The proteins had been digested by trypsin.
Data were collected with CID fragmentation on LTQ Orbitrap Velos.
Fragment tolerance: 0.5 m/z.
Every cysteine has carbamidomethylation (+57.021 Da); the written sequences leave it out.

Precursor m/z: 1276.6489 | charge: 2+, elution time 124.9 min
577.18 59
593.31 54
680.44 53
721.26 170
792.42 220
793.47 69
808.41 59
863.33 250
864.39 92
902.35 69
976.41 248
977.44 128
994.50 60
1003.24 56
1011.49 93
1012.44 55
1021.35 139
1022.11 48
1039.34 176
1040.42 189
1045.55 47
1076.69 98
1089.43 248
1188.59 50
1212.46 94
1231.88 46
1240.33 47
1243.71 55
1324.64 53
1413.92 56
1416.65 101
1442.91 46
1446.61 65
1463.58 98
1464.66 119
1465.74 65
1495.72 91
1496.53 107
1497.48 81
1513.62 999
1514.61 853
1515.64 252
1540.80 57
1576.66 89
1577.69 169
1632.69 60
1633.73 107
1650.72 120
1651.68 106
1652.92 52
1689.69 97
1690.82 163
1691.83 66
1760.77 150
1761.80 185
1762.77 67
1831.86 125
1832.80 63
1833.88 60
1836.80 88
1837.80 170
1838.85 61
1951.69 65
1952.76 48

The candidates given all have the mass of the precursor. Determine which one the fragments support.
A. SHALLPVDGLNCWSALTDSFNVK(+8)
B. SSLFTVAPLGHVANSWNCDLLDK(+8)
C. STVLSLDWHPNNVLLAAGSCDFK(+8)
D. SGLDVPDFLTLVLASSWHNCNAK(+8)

STVLSLDWHPNNVLLAAGSCDFK(+8), candidate C. Tally of matched b and y ions: 4 for A, 1 for B, 20 for C and 1 for D.

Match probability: 90%
Interpreted peaks: 577.18 y4+ | 721.26 y6+ | 792.42 y7+ | 863.33 y8+ | 976.41 y9+ | 1089.43 y10+ | 1188.59 y11+ | 1416.65 y13+ | 1513.62 y14+ | 1650.72 y15+ | 1836.80 y16+ | 1951.69 y17+ | 1076.69 y19++ | 902.35 b8+ | 1039.34 b9+ | 1463.58 b13+ | 1576.66 b14+ | 1689.69 b15+ | 1760.77 b16+ | 1831.86 b17+ | 1495.72 y14-H2O+ | 1632.69 y15-H2O+ | 1633.73 y15-NH3+ | 1021.35 b9-H2O+ | 1446.61 b13-NH3+ | 1011.49 a9+ | 793.47 y7+ isotope | 864.39 y8+ isotope | 977.44 y9+ isotope | 1514.61 y14+ isotope | 1651.68 y15+ isotope | 1761.80 b16+ isotope | 1832.80 b17+ isotope | 1952.76 y17+ isotope